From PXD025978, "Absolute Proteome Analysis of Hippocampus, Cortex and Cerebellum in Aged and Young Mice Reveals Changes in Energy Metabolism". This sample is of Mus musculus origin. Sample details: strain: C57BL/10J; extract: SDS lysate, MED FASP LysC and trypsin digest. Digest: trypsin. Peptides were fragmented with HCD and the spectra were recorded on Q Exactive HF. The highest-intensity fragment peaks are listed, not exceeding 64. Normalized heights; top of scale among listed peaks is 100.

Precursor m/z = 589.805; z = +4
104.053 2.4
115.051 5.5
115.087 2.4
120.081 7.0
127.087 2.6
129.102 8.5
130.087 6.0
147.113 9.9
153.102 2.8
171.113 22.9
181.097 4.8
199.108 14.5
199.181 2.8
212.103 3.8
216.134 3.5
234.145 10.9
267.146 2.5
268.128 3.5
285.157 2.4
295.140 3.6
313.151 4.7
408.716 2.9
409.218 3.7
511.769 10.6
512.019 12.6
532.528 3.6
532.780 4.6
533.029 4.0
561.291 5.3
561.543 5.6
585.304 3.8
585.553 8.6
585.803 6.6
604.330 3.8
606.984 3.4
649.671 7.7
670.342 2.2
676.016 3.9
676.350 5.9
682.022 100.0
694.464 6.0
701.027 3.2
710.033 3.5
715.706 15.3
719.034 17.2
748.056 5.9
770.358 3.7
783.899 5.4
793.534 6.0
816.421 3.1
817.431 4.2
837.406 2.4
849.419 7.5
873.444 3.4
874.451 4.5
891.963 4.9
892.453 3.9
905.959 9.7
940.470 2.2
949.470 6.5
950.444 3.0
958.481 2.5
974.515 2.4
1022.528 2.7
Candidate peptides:
  GGPTPQEAIQRLRDTEEMLSK (0.90)
Modifications: none; Elemental formula: C98H166N30O35S; Share of listed intensity explained: 60%; Backbone bonds with an ion: 8 of 20; Protein's organism: Mus musculus; Observed mass: 2355.191 Da; Order taken from the database: E7-D14, T15-L19
Fragment annotation:
682.022 → y17+++
171.113 → int(PT-CO)
715.706 → y18+++
199.108 → int(PT)
234.145 → y2+
147.113 → y1+
585.553 → prec-NH3++++
129.102 → y1-H2O+
649.671 → y16+++
585.803 → prec-NH3++++ iso1
130.087 → y1-NH3+
748.056 → y19+++
561.543 → y19++++ iso1
115.051 → b2+
561.291 → y19++++
181.097 → int(PT-H2O)
313.151 → b4+
212.103 → b3+
585.304 → prec-H2O++++
295.140 → b4-H2O+
216.134 → y2-H2O+
606.984 → y15+++
1022.528 → y17++
285.157 → a4+
837.406 → y7+
104.053 → M immonium
Likely interfering peptide: RPTILLVVGPAEQFPK, 3+, precursor 589.02. Ions: b6+ 694.464, b7+ 793.534, y7+ 816.421, y8+ 873.444